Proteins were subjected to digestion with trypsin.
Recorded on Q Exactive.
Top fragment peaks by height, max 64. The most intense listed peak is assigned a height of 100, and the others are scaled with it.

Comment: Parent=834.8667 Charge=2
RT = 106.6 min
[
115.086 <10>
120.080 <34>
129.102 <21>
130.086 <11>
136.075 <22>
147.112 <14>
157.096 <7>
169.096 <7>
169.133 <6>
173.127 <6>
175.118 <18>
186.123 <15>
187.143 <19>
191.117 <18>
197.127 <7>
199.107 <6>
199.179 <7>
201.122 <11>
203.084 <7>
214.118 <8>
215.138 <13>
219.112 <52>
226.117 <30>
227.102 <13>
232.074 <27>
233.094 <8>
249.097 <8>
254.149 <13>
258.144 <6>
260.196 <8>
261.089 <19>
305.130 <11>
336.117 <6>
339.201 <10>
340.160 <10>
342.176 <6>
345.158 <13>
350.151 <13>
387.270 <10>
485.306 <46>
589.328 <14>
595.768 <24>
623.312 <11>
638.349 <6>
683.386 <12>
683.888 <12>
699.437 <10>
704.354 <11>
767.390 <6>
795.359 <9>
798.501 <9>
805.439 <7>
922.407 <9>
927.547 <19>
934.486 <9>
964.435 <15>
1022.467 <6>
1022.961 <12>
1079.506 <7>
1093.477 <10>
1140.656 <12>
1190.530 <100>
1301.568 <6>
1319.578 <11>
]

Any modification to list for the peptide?
No, none.

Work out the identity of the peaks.
imm. F (120.080), y1 (175.118), a2 (191.117), b2 (219.112), b3 (350.151), y3 (387.270), y5 (589.328), y10++ (595.768), y6 (704.354), y8 (964.435), y9 (1093.477), y10 (1190.530), y11-H2O (1301.568), y11 (1319.578)

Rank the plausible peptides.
{"FAMEPEEMDSDVLR": 0.99}
Probably co-isolated: TLSPQNVEVTLPQIK, 2+, precursor 833.97. Ions: y1 (147.112), b2 (215.138), y2 (260.196), y4 (485.306), y6 (699.437), y7 (798.501), y8 (927.547), y10 (1140.656)